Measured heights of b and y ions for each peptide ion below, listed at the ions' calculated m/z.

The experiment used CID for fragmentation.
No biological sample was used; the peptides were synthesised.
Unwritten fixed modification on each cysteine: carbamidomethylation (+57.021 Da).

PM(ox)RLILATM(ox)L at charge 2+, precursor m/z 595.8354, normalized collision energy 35
```
530.288 <100> [b9++]
564.306 <90> [y5+]
740.449 <67> [b6+]
811.486 <67> [b7+]
627.365 <51> [b5+]
912.534 <40> [b8+]
380.185 <36> [y3+]
279.137 <26> [y2+]
451.222 <25> [y4+]
473.791 <21> [y8++]
456.770 <11> [b8++]
946.575 <11> [y8+]
677.390 <10> [y6+]
514.281 <9> [b4+]
401.197 <7> [b3+]
547.309 <6> [y9++]
1059.569 <6> [b9+]
790.474 <4> [y7+]
245.095 <2> [b2+]
370.728 <2> [b6++]
406.247 <2> [b7++]
1093.611 <1> [y9+]
```

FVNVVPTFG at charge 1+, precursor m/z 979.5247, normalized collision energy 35
```
904.493 <100> [b8+]
559.324 <84> [b5+]
421.208 <68> [y4+]
460.255 <31> [b4+]
520.277 <9> [y5+]
361.187 <8> [b3+]
757.424 <8> [b7+]
733.388 <4> [y7+]
656.377 <3> [b6+]
619.345 <2> [y6+]
```

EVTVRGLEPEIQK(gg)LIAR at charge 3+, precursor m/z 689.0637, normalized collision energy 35
```
884.484 <100> [b8+]
591.354 <93> [y9++]
919.036 <67> [y15++]
472.324 <62> [y4+]
714.462 <50> [y5+]
842.521 <42> [y6+]
478.306 <38> [y7++]
1110.579 <26> [b10+]
359.240 <25> [y3+]
755.441 <23> [b7+]
853.975 <23> [b14++]
246.156 <20> [y2+]
955.605 <18> [y7+]
910.517 <17> [b15++]
1223.663 <15> [b11+]
612.335 <12> [b11++]
797.433 <12> [b13++]
585.336 <11> [b5+]
421.764 <10> [y6++]
868.513 <10> [y14++]
946.036 <9> [b16++]
1181.700 <8> [y9+]
1351.722 <8> [b12+]
357.735 <7> [y5++]
555.793 <7> [b10++]
740.928 <7> [y12++]
642.357 <6> [b6+]
818.978 <6> [y13++]
968.571 <5> [y16++]
229.118 <4> [b2+]
429.234 <4> [b4+]
542.827 <4> [y8++]
655.875 <4> [y10++]
676.364 <4> [b12++]
981.536 <3> [b9+]
1084.647 <3> [y8+]
330.166 <2> [b3+]
378.224 <2> [b7++]
491.272 <2> [b9++]
712.417 <2> [y11++]
442.745 <1> [b8++]
```

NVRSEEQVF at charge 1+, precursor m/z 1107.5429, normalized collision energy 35
```
715.337 <100> [b6+]
942.464 <63> [b8+]
843.396 <49> [b7+]
586.294 <47> [b5+]
370.220 <17> [b3+]
993.500 <16> [y8+]
894.432 <9> [y7+]
457.252 <5> [b4+]
651.298 <2> [y5+]
```